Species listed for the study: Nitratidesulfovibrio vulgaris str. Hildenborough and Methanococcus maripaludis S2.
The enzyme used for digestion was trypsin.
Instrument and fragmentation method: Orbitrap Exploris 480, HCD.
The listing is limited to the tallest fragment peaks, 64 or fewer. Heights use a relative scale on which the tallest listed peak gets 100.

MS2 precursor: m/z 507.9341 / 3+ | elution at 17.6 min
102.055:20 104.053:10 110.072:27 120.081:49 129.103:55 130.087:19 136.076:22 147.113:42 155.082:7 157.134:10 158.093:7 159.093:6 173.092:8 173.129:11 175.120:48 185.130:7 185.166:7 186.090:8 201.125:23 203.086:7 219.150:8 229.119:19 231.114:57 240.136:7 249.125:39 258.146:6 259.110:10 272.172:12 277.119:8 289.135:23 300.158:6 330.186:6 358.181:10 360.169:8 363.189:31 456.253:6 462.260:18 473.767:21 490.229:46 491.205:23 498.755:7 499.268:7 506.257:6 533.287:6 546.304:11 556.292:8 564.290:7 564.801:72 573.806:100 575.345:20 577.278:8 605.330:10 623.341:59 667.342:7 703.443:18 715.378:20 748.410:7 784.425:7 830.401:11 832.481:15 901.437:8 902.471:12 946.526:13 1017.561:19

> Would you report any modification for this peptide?
None.

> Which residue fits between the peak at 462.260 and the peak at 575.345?
Between the peaks lies a gap of 113.085, matching leucine or isoleucine (L/I), for which the residue mass is 113.084.

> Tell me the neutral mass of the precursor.
From (m/z − 1.00728) × 3 we get 1520.780 Da.

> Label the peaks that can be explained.
147.11: y1
363.19: y3
462.26: y4
575.35: y5
703.44: y6
832.48: y7
946.53: y8
473.77: y8 2+
1017.56: y9
573.81: y10 2+
623.34: y11 2+
277.12: b2
129.10: y1-H2O
130.09: y1-NH3
258.15: y2-H2O
173.09: y3-H2O 2+
564.80: y10-H2O 2+
259.11: b2-H2O
358.18: b3-H2O
102.06: a1
249.13: a2
158.09: AN-CO internal
186.09: AN internal
201.13: VE-CO internal
229.12: VE internal
120.08: imm(F)

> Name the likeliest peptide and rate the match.
#1 EFVEANEKIVSEK - 99%
Looks chimeric with: IADPSDALGR (2+, m/z 507.77): y1 175.12, b2 185.13, b3 300.16, y7 715.38, y8 830.40, y9 901.44